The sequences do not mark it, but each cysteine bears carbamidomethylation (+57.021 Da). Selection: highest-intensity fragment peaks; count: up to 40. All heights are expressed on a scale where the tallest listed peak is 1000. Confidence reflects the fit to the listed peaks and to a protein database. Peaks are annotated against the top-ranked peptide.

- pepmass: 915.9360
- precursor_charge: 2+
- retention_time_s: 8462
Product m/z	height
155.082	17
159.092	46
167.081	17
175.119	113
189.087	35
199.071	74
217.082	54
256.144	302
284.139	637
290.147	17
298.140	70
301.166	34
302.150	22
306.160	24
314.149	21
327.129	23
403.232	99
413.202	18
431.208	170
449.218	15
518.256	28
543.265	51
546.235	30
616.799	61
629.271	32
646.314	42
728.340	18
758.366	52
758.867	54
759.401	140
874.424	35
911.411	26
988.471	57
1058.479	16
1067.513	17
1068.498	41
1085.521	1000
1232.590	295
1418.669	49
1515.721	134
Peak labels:
159.092  imm W
175.119  y1
189.087  a2
199.071  b2-H2O
217.082  b2
256.144  int(PW-CO)
284.139  int(PW)
290.147  y2
298.140  b3-H2O
327.129  int(PND)
403.232  y3
413.202  b4
431.208  int(PWF)
518.256  y4
543.265  y9++
616.799  y10++
646.314  y5
728.340  b6-H2O
758.366  y12++
758.867  y12++ isotope
759.401  y6
874.424  y7
988.471  y8
1067.513  y9-H2O
1068.498  y9-NH3
1085.521  y9
1232.590  y10
1418.669  y11
1515.721  y12
Best hit: DTVPWFPNDIQDLDR 99%
Cleavages seen: 13 of 14; Organism: Sparus aurata; Measured neutral mass: 1829.857 Da; Residues whose order the peaks leave open: D1-T2

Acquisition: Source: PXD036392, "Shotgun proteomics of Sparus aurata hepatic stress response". organism=Sparus aurata. Digested with trypsin. The measurements were made on Q Exactive.